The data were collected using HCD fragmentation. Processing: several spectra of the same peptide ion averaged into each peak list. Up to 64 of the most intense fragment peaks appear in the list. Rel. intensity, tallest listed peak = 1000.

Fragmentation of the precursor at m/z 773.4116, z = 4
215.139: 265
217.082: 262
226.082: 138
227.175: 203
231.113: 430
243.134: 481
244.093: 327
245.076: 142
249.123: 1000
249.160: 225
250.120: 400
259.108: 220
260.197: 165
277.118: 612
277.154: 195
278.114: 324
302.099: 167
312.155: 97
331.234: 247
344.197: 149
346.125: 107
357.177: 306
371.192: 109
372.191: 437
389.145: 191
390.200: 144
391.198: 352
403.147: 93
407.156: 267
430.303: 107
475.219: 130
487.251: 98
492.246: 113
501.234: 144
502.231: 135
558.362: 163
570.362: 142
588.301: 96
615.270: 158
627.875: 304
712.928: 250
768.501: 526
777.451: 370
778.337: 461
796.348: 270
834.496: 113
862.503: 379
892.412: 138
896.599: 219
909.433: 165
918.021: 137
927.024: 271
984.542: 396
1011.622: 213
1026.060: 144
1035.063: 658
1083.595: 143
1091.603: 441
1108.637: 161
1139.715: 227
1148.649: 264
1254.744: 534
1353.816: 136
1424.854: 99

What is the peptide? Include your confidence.
EFLENYLLTDEGLEAVN(+0.98)KDKPLGAVALK, very high, 99%

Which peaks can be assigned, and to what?
y2: 260.20
y3: 331.23
y4: 430.30
y6: 558.36
y8: 768.50
y9: 896.60
y10: 1011.62
y11: 1139.72
y11++: 570.36
y12: 1254.74
y12++: 627.88
y13: 1353.82
y14: 1424.85
y14++: 712.93
y15++: 777.45
y17++: 862.50
y18++: 927.02
y19++: 984.54
y20++: 1035.06
y21++: 1091.60
b2: 277.12
b3: 390.20
b6: 796.35
b7: 909.43
y18-H2O++: 918.02
y20-H2O++: 1026.06
b2-H2O: 259.11
b3-H2O: 372.19
b4-H2O: 501.23
b6-H2O: 778.34
b7-NH3: 892.41
a2: 249.12
internal LT: 215.14
internal TD: 217.08
internal EN-H2O: 226.08
internal LL: 227.18
internal LE: 243.13
internal EN: 244.09
internal DE: 245.08
internal YL-CO: 249.16
internal NY-CO: 250.12
internal YL: 277.15
internal NY: 278.11
internal DEG: 302.10
internal TDE: 346.13
internal LEN: 357.18
internal GLEA: 371.19
internal ENY-H2O: 389.15
internal NYL: 391.20
internal TDEG: 403.15
internal ENY: 407.16
internal N(+0.98)KDK: 487.25

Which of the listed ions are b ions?
b2, b3, b6 and b7.

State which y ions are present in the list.
y2, y3, y4, y6, y8, y9, y10, y11, y12, y13, y14, y15, y17, y18, y19, y20 and y21.

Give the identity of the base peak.
The m/z 249.123 peak is a2, meaning the first 2 residues (EF), charge 1+, minus CO.

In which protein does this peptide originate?
Maltose/maltodextrin-binding periplasmic protein (malE, P0AEX9), residues 304 to 331.